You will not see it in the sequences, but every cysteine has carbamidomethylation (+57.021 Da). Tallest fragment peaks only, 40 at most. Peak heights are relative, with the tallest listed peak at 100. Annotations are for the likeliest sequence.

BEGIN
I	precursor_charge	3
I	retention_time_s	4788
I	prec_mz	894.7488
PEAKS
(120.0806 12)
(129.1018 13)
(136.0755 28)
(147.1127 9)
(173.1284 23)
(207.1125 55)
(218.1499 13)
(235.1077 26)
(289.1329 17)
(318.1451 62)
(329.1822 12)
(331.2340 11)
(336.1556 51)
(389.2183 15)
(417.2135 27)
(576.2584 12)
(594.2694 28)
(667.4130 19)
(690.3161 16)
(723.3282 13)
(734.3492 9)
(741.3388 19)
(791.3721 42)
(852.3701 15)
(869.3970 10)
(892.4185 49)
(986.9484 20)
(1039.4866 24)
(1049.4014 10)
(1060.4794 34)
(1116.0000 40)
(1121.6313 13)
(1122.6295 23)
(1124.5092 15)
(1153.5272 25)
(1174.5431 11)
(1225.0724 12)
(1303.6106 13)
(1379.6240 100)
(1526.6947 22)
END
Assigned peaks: y1 (147.1127), y2 (218.1499), y3 (331.2340), y6 (734.3492), y7 (791.3721), y8 (892.4185), y9 (1039.4866), y10 (1153.5272), y12 (1379.6240), y12++ (690.3161), y13 (1526.6947), y17++ (986.9484), y18++ (1060.4794), y19++ (1124.5092), b2 (235.1077), b3 (336.1556), b11 (1303.6106), y1-H2O (129.1018), y19-NH3++ (1116.0000), b3-H2O (318.1451), b4-H2O (417.2135), a2 (207.1125), internal-CK (289.1329), internal-TVQ (329.1822), immonium F (120.0806), immonium Y (136.0755)
Matches:
1) AYTVQFGTCKFPENFTGCQDLAK, 99%
Elemental formula: C119H176N30O37S2
Calculated monoisotopic mass: 2681.2254 Da
Mass error: -0.3 ppm
Share of listed intensity explained: 77%
Bonds covered: 15 of 22
Neutral mass: 2681.225 Da
Residues the ladder does not order: A1-Y2, G7-K10, P12-E13, C18-D20

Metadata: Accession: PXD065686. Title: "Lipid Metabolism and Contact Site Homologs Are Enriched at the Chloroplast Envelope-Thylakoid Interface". The sample comes from Lathyrus oleraceus. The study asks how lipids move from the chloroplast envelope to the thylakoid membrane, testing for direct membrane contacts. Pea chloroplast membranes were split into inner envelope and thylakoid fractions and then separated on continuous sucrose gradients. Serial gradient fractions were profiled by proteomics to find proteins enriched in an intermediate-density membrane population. Digestion protease: trypsin. Spectra from Orbitrap Eclipse.